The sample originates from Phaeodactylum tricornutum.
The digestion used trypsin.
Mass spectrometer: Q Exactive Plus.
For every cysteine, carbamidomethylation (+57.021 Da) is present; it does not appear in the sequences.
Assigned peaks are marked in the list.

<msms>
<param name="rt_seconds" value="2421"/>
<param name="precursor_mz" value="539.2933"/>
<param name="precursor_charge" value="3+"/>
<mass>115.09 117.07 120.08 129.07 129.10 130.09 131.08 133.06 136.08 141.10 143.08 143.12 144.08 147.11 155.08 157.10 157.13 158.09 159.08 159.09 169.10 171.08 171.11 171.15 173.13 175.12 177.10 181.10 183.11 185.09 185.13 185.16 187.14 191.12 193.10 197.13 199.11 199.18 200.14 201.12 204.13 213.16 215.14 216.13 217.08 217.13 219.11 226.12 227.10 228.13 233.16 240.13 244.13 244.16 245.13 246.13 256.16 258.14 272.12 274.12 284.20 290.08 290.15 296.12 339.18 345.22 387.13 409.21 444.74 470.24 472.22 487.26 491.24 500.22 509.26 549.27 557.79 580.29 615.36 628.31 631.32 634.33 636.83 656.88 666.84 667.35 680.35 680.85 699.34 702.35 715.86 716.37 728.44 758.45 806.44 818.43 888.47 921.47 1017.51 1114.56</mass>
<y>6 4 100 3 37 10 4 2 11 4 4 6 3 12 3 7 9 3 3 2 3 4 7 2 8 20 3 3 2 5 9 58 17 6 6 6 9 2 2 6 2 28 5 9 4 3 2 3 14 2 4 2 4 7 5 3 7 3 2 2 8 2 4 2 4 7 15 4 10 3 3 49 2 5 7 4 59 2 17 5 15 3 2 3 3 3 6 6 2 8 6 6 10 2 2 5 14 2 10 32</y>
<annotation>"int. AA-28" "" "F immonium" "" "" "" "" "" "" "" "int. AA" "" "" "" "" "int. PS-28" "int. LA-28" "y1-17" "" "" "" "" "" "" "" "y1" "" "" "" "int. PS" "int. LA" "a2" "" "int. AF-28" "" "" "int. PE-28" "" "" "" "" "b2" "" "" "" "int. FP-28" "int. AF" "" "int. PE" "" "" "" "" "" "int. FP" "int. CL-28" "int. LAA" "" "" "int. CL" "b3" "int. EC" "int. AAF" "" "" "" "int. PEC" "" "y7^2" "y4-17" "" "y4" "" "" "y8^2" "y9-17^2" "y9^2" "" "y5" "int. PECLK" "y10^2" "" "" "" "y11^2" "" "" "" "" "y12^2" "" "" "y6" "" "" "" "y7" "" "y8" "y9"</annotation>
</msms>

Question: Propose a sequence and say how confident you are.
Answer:
- VLAAFPECLKPSQR	99%